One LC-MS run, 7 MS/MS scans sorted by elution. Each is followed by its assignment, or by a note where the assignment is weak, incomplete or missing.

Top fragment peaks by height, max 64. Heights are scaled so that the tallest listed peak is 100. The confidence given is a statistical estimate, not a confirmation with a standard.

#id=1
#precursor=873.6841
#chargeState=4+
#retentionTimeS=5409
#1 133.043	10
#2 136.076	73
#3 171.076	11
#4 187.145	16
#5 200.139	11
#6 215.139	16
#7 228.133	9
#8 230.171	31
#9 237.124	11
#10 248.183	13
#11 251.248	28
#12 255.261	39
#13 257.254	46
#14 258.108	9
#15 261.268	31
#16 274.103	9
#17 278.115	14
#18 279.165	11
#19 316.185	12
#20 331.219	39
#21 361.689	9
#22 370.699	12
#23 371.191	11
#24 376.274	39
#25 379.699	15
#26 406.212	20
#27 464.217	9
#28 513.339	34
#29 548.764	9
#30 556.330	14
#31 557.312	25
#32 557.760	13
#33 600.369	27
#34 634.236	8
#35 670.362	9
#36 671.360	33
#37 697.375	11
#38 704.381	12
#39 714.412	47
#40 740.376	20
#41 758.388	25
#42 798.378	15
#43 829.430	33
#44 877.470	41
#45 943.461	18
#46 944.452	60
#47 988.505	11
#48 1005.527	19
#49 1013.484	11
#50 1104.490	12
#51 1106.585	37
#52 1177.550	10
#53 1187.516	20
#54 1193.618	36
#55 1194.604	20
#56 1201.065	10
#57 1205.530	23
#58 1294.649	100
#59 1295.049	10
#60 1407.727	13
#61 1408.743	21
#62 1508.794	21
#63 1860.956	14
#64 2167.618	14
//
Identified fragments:
* 1294.649 = y9
* 136.076 = immonium Y
* 944.452 = b7
* 714.412 = y4
* 877.470 = y5
* 376.274 = y1
* 331.219 = b1
* 1106.585 = y7
* 1193.618 = y8
* 513.339 = y2
* 829.430 = b6
* 671.360 = b4
* 230.171 = intact tag
* 600.369 = y3
* 758.388 = b5
* 557.312 = b3
* 1205.530 = b9
* 1508.794 = y11
* 740.376 = b5-H2O
* 1187.516 = b9-H2O
* 1194.604 = y19^2
* 1005.527 = y6
* 215.139 = internal TL
* 187.145 = internal TL-CO
* 278.115 = internal YN
* 1407.727 = y10
* 1104.490 = b8
* 704.381 = y10^2
* 316.185 = internal TLT
* 697.375 = y4-NH3
* 988.505 = y6-NH3
* 200.139 = internal NL-CO
* 133.043 = immonium C(cam)
* 274.103 = internal SAD
* 228.133 = internal NL
ID: [TMT6plex]-TPQ[Deamidated]NSADC[Carbamidomethyl]TYNLSSTLTLTSTQYNSHK[TMT6plex], 50%; else [TMT6plex]-TPQN[Deamidated]SADC[Carbamidomethyl]TYNLSSTLTLTSTQYNSHK[TMT6plex], 50%
Same sequence; the site is what is uncertain.

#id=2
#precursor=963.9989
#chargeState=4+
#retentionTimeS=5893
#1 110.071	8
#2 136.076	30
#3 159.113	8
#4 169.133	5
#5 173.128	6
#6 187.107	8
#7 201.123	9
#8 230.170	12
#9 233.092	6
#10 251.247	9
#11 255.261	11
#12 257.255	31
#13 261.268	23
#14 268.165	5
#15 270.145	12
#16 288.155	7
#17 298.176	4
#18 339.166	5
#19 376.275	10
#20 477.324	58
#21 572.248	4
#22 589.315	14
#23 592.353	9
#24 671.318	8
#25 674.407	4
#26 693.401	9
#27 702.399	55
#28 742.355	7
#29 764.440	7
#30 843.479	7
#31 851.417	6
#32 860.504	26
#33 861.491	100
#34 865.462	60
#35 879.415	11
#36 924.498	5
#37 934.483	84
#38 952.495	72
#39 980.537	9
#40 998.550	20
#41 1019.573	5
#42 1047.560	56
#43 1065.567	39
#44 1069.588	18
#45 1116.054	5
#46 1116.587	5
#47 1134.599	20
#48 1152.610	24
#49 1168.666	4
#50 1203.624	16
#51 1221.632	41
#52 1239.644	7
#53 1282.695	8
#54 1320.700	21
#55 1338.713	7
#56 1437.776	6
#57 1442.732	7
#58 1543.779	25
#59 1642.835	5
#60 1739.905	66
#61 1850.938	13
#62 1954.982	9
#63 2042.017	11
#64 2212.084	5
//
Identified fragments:
* 861.491 = y6
* 934.483 = y15^2
* 952.495 = b7
* 1739.905 = y14
* 865.462 = b6
* 477.324 = y2
* 1047.560 = b8-H2O
* 702.399 = b5
* 1221.632 = b10-H2O
* 1065.567 = b8
* 136.076 = immonium Y
* 1543.779 = y12
* 1152.610 = b9
* 1320.700 = b11-H2O
* 1134.599 = b9-H2O
* 998.550 = y7
* 1069.588 = y8
* 589.315 = b4
* 1850.938 = y15-NH3
* 270.145 = internal PAT
* 230.170 = intact tag
* 2042.017 = y17
* 376.275 = y1
* 1954.982 = y16
* 980.537 = y7-H2O
* 592.353 = y3
* 693.401 = y4
* 201.123 = internal SL
* 187.107 = internal SV
* 1282.695 = y10
* 159.113 = internal SV-CO
* 110.071 = immonium H
* 671.318 = internal PVTC[Carbamidomethyl]NV
* 1338.713 = b11
* 764.440 = y5
* 1239.644 = b10
* 1442.732 = y11
* 288.155 = internal SLS
* 843.479 = y6-H2O
* 173.128 = internal SL-CO
* 1437.776 = b12
* 924.498 = a7
* 2212.084 = y19-H2O
* 1642.835 = y13
* 1168.666 = y9
* 298.176 = internal PVT
* 674.407 = a5
* 572.248 = internal PVTC[Carbamidomethyl]N
ID: [TMT6plex]-QSSGLYSLSSVVSVTSSSQPVTC[Carbamidomethyl]NVAHPATN[Deamidated]TK[TMT6plex], 98%
Mods: a TMT 6/10/11-plex tag on the N-terminus, carbamidomethylation on C23, deamidation on N31 and a TMT 6/10/11-plex tag on K33 | Bond coverage: 26 of 32

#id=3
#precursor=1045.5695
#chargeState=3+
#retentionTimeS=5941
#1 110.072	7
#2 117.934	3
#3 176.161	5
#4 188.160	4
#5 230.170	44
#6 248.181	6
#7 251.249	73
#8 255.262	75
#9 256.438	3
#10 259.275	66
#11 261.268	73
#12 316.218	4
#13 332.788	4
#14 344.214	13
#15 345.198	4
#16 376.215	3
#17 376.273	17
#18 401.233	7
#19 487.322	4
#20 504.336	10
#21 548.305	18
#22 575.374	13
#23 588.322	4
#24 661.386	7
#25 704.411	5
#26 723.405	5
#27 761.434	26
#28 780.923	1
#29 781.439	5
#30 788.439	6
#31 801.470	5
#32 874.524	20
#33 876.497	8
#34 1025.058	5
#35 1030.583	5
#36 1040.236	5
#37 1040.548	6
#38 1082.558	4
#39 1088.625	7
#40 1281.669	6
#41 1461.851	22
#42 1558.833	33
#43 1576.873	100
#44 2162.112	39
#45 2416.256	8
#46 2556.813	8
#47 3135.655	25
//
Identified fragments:
* 1576.873 = b10
* 230.170 = intact tag
* 2162.112 = b16
* 1558.833 = y13
* 761.434 = y5
* 1461.851 = b9
* 874.524 = y6
* 548.305 = b3
* 376.273 = y1
* 575.374 = y3
* 344.214 = b1
* 504.336 = y2
* 661.386 = b4
* 401.233 = b2
* 1088.625 = y8
* 704.411 = y4
* 588.322 = internal K[TMT6plex]DD
* 316.218 = a1
ID: [TMT6plex]-NGFIQSLK[TMT6plex]DDPSQSAN[Deamidated]VLGEAQK[TMT6plex], 95%
Mods: a TMT 6/10/11-plex tag on the N-terminus, a TMT 6/10/11-plex tag on K8, deamidation on N16 and a TMT 6/10/11-plex tag on K23 | Bond coverage: 14 of 22 | Protein match: Immunoglobulin G-binding protein A (spa, P38507) | Protein positions: 62-84

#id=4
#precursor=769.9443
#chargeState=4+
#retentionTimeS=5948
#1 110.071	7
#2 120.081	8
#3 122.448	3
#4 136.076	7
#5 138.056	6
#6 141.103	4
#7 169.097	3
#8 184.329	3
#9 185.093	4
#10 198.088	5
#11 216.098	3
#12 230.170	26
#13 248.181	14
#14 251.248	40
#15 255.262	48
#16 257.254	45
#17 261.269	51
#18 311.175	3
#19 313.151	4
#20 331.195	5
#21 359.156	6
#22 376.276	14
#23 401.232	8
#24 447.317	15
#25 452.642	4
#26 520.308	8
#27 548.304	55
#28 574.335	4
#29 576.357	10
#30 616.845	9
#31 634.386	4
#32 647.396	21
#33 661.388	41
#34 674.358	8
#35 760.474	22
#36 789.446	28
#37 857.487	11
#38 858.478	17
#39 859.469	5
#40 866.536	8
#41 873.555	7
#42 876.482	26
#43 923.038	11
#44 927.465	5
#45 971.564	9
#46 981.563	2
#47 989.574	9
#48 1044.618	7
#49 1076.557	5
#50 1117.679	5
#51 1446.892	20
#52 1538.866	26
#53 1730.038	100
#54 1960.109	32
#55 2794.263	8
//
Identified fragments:
* 1730.038 = y12
* 1960.109 = y14
* 230.170 = intact tag
* 760.474 = y5
* 647.396 = y4
* 1446.892 = y9
* 447.317 = y2
* 376.276 = y1
* 857.487 = internal PSVSK[TMT6plex]E
* 923.038 = y13^2
* 576.357 = y3
* 616.845 = b9^2
* 971.564 = y14-H2O^2
* 674.358 = b10^2
* 120.081 = immonium F
* 873.555 = y6
* 1117.679 = b8
* 574.335 = internal SK[TMT6plex]E
ID: NGFIQSLK[TMT6plex]DDPSVSK[TMT6plex]EILAEAK[TMT6plex], 90%
Mods: a TMT 6/10/11-plex tag on K8, a TMT 6/10/11-plex tag on K15 and a TMT 6/10/11-plex tag on K22 | Bond coverage: 10 of 21 | Protein match: Immunoglobulin G-binding protein A (spa, P38507) | Protein positions: 297-318

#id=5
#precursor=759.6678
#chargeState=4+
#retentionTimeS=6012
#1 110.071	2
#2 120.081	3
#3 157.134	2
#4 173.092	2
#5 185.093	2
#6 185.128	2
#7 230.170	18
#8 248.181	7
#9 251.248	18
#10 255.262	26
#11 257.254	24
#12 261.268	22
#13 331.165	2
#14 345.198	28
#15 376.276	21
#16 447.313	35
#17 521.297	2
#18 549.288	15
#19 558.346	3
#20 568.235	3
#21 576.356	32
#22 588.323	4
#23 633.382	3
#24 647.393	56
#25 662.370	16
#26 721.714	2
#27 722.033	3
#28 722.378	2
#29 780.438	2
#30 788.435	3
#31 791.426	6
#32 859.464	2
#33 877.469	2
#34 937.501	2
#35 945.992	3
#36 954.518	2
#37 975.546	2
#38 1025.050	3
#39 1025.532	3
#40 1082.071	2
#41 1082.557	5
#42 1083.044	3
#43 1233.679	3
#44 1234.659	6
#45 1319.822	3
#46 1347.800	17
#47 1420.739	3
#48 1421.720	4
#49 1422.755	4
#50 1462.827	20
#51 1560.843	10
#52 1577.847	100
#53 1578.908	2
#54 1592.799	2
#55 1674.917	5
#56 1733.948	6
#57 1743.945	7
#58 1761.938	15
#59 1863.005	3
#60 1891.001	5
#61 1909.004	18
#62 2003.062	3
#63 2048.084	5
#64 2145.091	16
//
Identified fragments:
* 1577.847 = b10
* 647.393 = y4
* 447.313 = y2
* 576.356 = y3
* 345.198 = b1
* 376.276 = y1
* 1462.827 = b9
* 230.170 = intact tag
* 1347.800 = b8
* 2145.091 = b16-H2O
* 662.370 = b4
* 549.288 = b3
* 1761.938 = b12
* 1560.843 = b10-NH3
* 1743.945 = b12-H2O
* 1733.948 = a12
* 1891.001 = b13
* 1674.917 = b11
* 588.323 = internal K[TMT6plex]DD
* 945.992 = b13^2
* 558.346 = y3-H2O
* 1025.050 = b15^2
* 120.081 = immonium F
* 877.469 = b6
* 859.464 = b6-H2O
* 780.438 = b10-H2O^2
* 157.134 = internal LA-CO
* 1082.071 = b16^2
* 185.128 = internal LA
* 937.501 = b13-NH3^2
* 185.093 = internal PS
* 521.297 = a3
ID: [TMT6plex]-N[Deamidated]GFIQSLK[TMT6plex]DDPSQ[Deamidated]SANLLAEAK[TMT6plex], 85%; else [TMT6plex]-N[Deamidated]GFIQSLK[TMT6plex]DDPSQSAN[Deamidated]LLAEAK[TMT6plex], 15%
Same sequence; the site is what is uncertain.
Mods: a TMT 6/10/11-plex tag on the N-terminus, deamidation on N1, a TMT 6/10/11-plex tag on K8, deamidation on Q13 and a TMT 6/10/11-plex tag on K22 | Bond coverage: 16 of 21 | Protein match: Immunoglobulin G-binding protein A (spa, P38507)

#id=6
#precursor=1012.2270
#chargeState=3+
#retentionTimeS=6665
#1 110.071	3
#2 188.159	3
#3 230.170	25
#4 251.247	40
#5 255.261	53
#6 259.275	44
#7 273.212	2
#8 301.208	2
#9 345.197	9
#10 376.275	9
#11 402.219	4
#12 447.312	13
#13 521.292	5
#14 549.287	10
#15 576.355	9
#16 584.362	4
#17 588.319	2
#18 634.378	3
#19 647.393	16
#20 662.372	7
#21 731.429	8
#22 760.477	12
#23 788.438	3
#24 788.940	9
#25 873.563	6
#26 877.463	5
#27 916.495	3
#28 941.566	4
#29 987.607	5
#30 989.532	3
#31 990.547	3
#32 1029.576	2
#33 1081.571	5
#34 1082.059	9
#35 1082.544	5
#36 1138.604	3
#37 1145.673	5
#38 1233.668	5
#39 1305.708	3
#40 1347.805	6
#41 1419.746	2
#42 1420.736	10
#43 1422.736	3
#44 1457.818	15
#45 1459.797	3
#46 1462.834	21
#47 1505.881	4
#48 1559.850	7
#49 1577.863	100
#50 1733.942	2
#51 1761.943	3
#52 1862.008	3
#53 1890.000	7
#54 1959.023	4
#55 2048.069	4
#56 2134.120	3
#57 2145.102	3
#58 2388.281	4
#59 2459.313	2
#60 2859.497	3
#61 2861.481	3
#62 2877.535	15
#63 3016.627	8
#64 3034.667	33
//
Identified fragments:
* 1577.863 = b10
* 3034.667 = parent
* 230.170 = intact tag
* 1462.834 = b9
* 647.393 = y4
* 1457.818 = y12
* 447.312 = y2
* 760.477 = y5
* 549.287 = b3
* 376.275 = y1
* 576.355 = y3
* 345.197 = b1
* 1890.000 = b13
* 662.372 = b4
* 1559.850 = b10-H2O
* 873.563 = y6
* 1347.805 = b8
* 987.607 = y7
* 1081.571 = b16^2
* 877.463 = b6
* 521.292 = a3
* 1145.673 = y9
* 2388.281 = b18
* 2048.069 = b15
* 1959.023 = b14-H2O
* 402.219 = b2
* 1761.943 = b12
* 990.547 = b7
* 1862.008 = a13
* 634.378 = a4
* 2145.102 = b16-NH3
* 588.319 = internal K[TMT6plex]DD
* 1733.942 = a12
* 2459.313 = b19
ID: [TMT6plex]-N[Deamidated]GFIQSLK[TMT6plex]DDPSQSANLLAEAK[TMT6plex], 99%
Mods: a TMT 6/10/11-plex tag on the N-terminus, deamidation on N1, a TMT 6/10/11-plex tag on K8 and a TMT 6/10/11-plex tag on K22 | Bond coverage: 18 of 21 | Protein match: Immunoglobulin G-binding protein A (spa, P38507)

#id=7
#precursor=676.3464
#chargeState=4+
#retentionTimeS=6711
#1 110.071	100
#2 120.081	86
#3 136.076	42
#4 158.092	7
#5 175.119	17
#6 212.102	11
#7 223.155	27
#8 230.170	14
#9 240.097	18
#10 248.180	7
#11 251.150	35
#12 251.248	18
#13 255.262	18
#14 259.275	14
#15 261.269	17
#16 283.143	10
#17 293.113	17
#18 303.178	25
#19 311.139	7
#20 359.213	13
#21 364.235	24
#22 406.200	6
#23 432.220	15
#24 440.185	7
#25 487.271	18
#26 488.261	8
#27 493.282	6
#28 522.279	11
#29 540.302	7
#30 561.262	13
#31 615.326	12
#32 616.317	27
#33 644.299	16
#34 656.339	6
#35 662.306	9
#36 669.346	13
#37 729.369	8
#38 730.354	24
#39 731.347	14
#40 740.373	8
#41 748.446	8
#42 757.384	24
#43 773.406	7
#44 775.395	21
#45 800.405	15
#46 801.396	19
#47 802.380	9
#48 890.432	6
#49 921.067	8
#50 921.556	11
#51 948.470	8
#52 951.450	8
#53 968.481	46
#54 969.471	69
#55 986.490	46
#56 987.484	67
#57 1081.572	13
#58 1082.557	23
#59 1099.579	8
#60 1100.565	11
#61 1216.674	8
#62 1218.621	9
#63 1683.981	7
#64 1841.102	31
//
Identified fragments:
* 110.071 = immonium H
* 120.081 = immonium F
* 969.471 = y8-NH3
* 986.490 = y8
* 968.481 = y8-H2O
* 136.076 = immonium Y
* 251.150 = internal LH
* 616.317 = b3
* 223.155 = internal LH-CO
* 303.178 = y2
* 757.384 = y6-H2O
* 364.235 = internal ILH
* 730.354 = b4
* 1082.557 = y9-NH3
* 775.395 = y6
* 801.396 = b5
* 487.271 = b2
* 293.113 = internal YE
* 175.119 = y1
* 644.299 = y5-H2O
* 432.220 = y3
* 230.170 = intact tag
* 561.262 = y4
* 1081.572 = y9-H2O
* 359.213 = b1
* 212.102 = internal PN
* 283.143 = internal FY-CO
* 662.306 = y5
* 1218.621 = y10-H2O
* 948.470 = b6
* 1099.579 = y9
* 440.185 = internal FYE
* 158.092 = y1-NH3
* 311.139 = internal FY
* 406.200 = internal YEI
ID: [TMT6plex]-EQQ[Deamidated]NAFYEILHLPNLTEEQR, 50%; else [TMT6plex]-EQQN[Deamidated]AFYEILHLPNLTEEQR, 40%; else [TMT6plex]-EQ[Deamidated]QNAFYEILHLPNLTEEQR, 10%
Same sequence; the site is what is uncertain.
Protein match: Immunoglobulin G-binding protein A (spa, P38507) | Protein positions: 277-296

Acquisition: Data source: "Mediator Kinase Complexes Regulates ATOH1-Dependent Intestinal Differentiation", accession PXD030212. Species sampled: Mus musculus. Conditions of this sample: material: small intestinal organoids. Proteolysis was carried out with trypsin. Instrument: Orbitrap Exploris 480.